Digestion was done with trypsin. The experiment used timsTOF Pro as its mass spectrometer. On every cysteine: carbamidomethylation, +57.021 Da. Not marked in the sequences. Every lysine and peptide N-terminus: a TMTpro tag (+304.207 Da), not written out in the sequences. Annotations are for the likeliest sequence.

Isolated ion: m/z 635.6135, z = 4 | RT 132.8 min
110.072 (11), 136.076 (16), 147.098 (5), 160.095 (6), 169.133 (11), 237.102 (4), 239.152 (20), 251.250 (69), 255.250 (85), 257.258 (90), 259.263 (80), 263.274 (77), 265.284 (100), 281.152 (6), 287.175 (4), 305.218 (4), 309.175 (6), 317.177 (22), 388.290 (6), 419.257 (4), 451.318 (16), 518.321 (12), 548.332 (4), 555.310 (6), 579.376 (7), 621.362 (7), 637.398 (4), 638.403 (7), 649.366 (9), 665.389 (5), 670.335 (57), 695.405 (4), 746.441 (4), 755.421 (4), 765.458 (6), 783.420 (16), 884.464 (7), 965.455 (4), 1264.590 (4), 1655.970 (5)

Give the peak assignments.
Imm-Y 136.076
y1 451.318
b2 555.310
y2 579.376
b3 670.335
a4 755.421
y3 765.458
b4 783.420
b5 884.464
y8 1655.970

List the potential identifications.
SYDLTPVDKFWQK, confident, 99%